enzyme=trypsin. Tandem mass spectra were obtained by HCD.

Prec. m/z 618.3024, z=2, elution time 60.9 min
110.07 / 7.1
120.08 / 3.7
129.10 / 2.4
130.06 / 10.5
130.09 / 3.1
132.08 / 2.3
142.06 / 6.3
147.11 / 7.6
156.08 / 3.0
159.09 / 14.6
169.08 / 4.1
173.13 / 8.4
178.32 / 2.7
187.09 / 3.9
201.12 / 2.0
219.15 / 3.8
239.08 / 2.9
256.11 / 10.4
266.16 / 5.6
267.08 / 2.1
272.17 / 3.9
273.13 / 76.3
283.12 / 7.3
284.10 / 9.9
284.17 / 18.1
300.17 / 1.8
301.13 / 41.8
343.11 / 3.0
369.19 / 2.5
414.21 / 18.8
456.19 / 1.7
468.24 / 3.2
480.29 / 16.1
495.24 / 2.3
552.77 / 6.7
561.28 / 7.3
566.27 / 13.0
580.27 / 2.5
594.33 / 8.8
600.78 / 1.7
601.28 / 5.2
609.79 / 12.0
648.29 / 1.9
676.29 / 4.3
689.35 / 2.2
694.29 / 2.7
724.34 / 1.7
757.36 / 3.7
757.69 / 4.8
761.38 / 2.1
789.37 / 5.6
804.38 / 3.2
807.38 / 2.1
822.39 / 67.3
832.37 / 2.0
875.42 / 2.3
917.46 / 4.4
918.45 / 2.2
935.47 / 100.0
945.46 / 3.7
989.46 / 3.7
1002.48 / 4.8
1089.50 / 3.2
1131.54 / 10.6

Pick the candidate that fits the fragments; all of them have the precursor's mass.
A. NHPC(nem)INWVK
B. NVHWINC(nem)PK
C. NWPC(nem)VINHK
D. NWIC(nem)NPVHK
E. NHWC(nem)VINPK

Candidate D, NWIC(nem)NPVHK. The matched b and y ions number 3 for A, 3 for B, 7 for C, 11 for D and 3 for E.

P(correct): 99%
Fragment annotation: 110.07 imm H | 129.10 y1-H2O | 130.09 y1-NH3 | 147.11 y1 | 159.09 imm W | 266.16 y2-H2O | 272.17 internal WI-CO | 273.13 a2 | 283.12 b2-H2O | 284.10 b2-NH3 | 284.17 y2 | 300.17 internal WI | 301.13 b2 | 343.11 internal C(nem)N | 414.21 b3 | 456.19 internal IC(nem)N | 468.24 y7^2 | 480.29 y4 | 552.77 y8-NH3^2 | 561.28 y8^2 | 594.33 y5 | 609.79 precursor-NH3^2 | 822.39 y6 | 918.45 y7-NH3 | 935.47 y7 | 1089.50 b8